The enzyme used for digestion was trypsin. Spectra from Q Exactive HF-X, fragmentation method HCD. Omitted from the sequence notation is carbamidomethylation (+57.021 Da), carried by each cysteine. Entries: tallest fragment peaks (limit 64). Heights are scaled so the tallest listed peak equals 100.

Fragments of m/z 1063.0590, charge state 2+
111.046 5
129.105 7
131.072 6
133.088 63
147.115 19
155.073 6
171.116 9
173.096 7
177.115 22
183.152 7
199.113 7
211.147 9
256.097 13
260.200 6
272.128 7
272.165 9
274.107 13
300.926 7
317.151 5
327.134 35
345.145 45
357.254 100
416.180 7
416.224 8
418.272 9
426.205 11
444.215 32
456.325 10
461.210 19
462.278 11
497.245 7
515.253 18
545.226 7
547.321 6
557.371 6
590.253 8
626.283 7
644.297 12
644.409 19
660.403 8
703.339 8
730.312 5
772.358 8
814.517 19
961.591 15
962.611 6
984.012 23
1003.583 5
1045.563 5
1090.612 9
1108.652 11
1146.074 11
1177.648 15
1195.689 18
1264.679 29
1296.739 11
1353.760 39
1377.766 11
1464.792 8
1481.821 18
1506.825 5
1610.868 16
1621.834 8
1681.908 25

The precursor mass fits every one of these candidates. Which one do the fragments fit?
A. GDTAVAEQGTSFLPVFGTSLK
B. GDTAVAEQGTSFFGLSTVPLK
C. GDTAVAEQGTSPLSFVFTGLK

Best fit: B

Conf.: 0.99
Assignments:
129.105,y1-H2O
147.115,y1
171.116,int(AV)
173.096,int(TA)
183.152,int(PL-CO)
211.147,int(PL)
256.097,b3-H2O
260.200,y2
272.165,int(TAV)
274.107,b3
317.151,a4
327.134,b4-H2O
345.145,b4
357.254,y3
426.205,b5-H2O
444.215,b5
456.325,y4
497.245,b6-H2O
515.253,b6
557.371,y5
626.283,b7-H2O
644.297,b7
644.409,y6
772.358,b8
814.517,y8
961.591,y9
1108.652,y10
1195.689,y11
1296.739,y12
1353.760,y13
1464.792,y14-NH3
1481.821,y14
1610.868,y15
1681.908,y16
Apparently also in the isolation window: SAPTFDELSSSTEILETGIK, charge 2, m/z 1063.05; its peaks: y4 418.272, y6 660.403, y9 1003.583, y10 1090.612, y11 1177.648, y12 1264.679, y13 1377.766, y15 1621.834